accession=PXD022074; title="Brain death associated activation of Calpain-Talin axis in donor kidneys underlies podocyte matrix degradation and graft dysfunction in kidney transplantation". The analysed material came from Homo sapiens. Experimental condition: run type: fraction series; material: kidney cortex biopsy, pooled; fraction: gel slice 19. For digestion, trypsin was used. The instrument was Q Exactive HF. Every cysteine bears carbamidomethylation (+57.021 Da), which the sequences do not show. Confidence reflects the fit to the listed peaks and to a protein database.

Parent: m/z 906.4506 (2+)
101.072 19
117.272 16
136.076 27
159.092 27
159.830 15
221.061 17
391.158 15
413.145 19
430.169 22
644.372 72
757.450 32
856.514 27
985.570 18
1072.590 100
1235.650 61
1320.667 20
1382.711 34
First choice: WDQFYSEVLGRPTTL (prob. 99%)
Modified residues: none
Error: -1.3 ppm
Neutral mass: 1810.887 Da
Order not fixed by the main ion series: W1-Q3, G10-L15
Interpreted peaks:
101.072 19 n/a
117.272 16 n/a
136.076 27 immonium Y
159.092 27 immonium W
159.830 15 n/a
221.061 17 n/a
391.158 15 internal DQF
413.145 19 b3-NH3
430.169 22 b3
644.372 72 y6
757.450 32 y7
856.514 27 y8
985.570 18 y9
1072.590 100 y10
1235.650 61 y11
1320.667 20 n/a
1382.711 34 y12